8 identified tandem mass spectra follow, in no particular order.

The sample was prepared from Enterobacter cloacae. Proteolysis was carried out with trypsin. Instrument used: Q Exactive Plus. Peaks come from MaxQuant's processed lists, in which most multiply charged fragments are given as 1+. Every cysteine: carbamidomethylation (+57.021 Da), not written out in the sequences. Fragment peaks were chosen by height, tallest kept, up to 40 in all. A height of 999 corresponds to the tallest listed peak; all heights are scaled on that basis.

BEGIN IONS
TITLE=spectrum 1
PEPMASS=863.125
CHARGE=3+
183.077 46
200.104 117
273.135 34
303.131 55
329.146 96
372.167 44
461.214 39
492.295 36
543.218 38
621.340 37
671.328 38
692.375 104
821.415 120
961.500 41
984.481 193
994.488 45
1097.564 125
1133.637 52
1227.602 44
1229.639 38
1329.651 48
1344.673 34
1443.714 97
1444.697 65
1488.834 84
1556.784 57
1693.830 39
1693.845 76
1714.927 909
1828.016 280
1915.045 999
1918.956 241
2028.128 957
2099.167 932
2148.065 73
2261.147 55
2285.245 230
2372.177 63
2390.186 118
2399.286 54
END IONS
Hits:
  TSNWALSLPEAQRPVFTQVSSLR [0.90]
Residues the ladder does not order: T1-S2, P9-E10, A11-R13, P14-R23
Peak assignments: 200.104 [internal-AQ], 303.131 [b3], 329.146 [internal-EAQ], 372.167 [internal-NWA], 543.218 [b5-NH3], 1133.637 [y10], 1488.834 [y13], 1714.927 [y15], 1828.016 [y16], 1915.045 [y17], 2028.128 [y18], 2099.167 [y19], 2285.245 [y20], 2399.286 [y21]

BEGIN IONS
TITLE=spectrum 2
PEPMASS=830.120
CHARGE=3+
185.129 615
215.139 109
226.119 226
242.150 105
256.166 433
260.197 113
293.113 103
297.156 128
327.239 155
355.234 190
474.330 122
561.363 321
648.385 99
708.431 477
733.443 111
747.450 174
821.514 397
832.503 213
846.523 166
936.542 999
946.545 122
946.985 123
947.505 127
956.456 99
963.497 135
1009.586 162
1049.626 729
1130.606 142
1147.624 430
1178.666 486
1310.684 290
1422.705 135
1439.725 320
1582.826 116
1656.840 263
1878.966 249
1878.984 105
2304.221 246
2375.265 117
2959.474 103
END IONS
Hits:
  IAAVLQHVNSNYEIDLFSTLIK [0.99]
Residues the ladder does not order: L5-Q6, S10-N11, T19-L20, I21-K22
Peak assignments: 185.129 [b2], 215.139 [internal-TL], 242.150 [internal-LQ], 256.166 [b3], 260.197 [y2], 293.113 [internal-YE], 327.239 [a4], 355.234 [b4], 474.330 [y4], 561.363 [y5], 708.431 [y6], 733.443 [b7], 821.514 [y7], 832.503 [b8], 936.542 [y8], 946.545 [b9], 946.985 [y16²⁺], 1049.626 [y9], 1130.606 [b11-NH3], 1147.624 [b11], 1178.666 [y10], 1310.684 [b12], 1422.705 [b13-NH3], 1439.725 [b13], 1656.840 [y14], 2304.221 [y20], 2375.265 [y21]

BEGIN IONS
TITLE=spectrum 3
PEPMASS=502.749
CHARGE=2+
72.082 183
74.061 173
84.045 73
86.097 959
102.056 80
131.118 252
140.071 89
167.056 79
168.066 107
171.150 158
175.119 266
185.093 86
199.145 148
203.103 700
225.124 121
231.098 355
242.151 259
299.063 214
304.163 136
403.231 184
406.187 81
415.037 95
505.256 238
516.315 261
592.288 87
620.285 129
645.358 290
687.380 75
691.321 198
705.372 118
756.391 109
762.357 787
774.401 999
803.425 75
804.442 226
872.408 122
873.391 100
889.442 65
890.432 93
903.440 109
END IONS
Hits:
  TEEELVER [0.99]
Residues the ladder does not order: none
Peak assignments: 72.082 [imm V], 74.061 [a1], 84.045 [imm E-H2O], 86.097 [imm L/I], 102.056 [imm E], 175.119 [y1], 203.103 [a2], 231.098 [b2], 304.163 [y2], 403.231 [y3], 516.315 [y4], 645.358 [y5], 756.391 [y6-H2O], 774.401 [y6], 903.440 [y7]

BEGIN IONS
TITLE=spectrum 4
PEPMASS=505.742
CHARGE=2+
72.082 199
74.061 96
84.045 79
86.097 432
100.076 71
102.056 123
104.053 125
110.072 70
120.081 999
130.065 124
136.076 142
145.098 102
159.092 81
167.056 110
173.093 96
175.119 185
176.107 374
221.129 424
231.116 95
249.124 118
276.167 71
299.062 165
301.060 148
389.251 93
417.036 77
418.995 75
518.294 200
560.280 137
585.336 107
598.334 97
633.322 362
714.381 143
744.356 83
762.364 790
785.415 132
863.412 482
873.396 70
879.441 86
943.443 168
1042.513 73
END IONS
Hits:
  FTEDELTR [0.99]
Residues the ladder does not order: none
Peak assignments: 74.061 [imm T], 84.045 [imm E-H2O], 86.097 [imm L/I], 102.056 [imm E], 120.081 [imm F], 175.119 [y1], 221.129 [a2], 231.116 [b2-H2O], 249.124 [b2], 276.167 [y2], 389.251 [y3], 518.294 [y4], 633.322 [y5], 744.356 [y6-H2O], 762.364 [y6], 863.412 [y7]

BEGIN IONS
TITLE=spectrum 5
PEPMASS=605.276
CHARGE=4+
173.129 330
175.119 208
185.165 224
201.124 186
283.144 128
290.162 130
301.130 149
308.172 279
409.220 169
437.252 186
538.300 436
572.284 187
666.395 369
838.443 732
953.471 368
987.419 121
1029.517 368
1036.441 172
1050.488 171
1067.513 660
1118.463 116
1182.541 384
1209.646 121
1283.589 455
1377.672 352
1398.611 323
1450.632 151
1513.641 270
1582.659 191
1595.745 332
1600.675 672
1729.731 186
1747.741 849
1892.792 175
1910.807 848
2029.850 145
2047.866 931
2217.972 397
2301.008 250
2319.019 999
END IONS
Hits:
  VTGLHYFSDDTDNDGDKTYVR [0.99]
Residues the ladder does not order: G3-L4, G15-D16, Y19-V20
Peak assignments: 173.129 [a2], 175.119 [y1], 201.124 [b2], 301.130 [internal-HY], 308.172 [internal-GLH], 409.220 [internal-TGLH], 437.252 [y3], 538.300 [y4], 666.395 [y5], 838.443 [y7], 953.471 [y8], 1050.488 [y9-NH3], 1067.513 [y9], 1182.541 [y10], 1283.589 [y11], 1398.611 [y12], 1513.641 [y13], 1582.659 [y14-H2O], 1600.675 [y14], 1729.731 [y15-H2O], 1747.741 [y15], 1892.792 [y16-H2O], 1910.807 [y16], 2029.850 [y17-H2O], 2047.866 [y17], 2217.972 [y19], 2301.008 [y20-H2O], 2319.019 [y20]

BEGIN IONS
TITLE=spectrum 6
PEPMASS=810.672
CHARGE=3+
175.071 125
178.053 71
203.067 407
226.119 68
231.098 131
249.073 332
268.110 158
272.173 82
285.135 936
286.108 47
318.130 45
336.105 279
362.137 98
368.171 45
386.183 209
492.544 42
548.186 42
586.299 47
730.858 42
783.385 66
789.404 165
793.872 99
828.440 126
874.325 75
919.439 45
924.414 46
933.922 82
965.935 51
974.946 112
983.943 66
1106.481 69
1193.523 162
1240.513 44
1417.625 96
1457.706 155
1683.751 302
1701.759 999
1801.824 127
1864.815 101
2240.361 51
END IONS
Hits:
  FHTLSGGKPQM(ox)EGAEDYTESDD [0.90]
Residues the ladder does not order: F1-H2, L4-S5, G6-K8, P9-E15, T18-E19
Peak assignments: 175.071 [internal-SD-CO], 203.067 [internal-SD], 226.119 [internal-PQ], 231.098 [internal-TE], 249.073 [y2], 285.135 [b2], 318.130 [internal-TES], 336.105 [y3], 368.171 [b3-H2O], 386.183 [b3], 548.186 [y5-H2O], 586.299 [b5], 793.872 [b15²⁺], 828.440 [b8], 1683.751 [b16-H2O], 1701.759 [b16], 1864.815 [b17]

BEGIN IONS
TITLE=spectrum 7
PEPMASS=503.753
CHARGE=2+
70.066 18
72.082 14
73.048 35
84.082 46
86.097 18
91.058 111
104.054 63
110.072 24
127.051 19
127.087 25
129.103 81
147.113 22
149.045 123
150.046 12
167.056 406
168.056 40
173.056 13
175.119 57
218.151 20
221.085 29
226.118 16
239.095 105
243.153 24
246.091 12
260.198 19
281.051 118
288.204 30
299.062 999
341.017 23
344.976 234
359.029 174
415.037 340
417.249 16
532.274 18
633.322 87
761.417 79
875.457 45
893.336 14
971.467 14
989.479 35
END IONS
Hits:
  MNKTDELR [0.90]
Residues the ladder does not order: none
Peak assignments: 84.082 [imm K-NH3], 86.097 [imm L/I], 104.054 [imm M], 175.119 [y1], 246.091 [b2], 288.204 [y2], 417.249 [y3], 532.274 [y4], 633.322 [y5], 761.417 [y6], 875.457 [y7]

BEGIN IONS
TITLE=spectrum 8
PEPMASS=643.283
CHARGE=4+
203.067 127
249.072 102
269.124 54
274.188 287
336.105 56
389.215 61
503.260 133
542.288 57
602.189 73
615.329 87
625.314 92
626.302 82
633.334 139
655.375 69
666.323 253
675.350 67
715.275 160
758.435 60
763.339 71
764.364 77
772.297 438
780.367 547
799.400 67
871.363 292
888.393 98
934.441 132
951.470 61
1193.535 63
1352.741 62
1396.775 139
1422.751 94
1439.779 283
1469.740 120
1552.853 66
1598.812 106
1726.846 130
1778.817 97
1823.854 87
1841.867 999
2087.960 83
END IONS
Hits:
  RFHTLSGGKPQMEGAEDYTESDD [0.90]
Residues the ladder does not order: R1-T4, S6-E13, G14-A15, Y18-E20
Peak assignments: 249.072 [y2], 336.105 [y3], 542.288 [b4], 655.375 [b5], 799.400 [b15²⁺], 1469.740 [b13], 1726.846 [b16], 1823.854 [b17-H2O], 1841.867 [b17], 2087.960 [b19-H2O]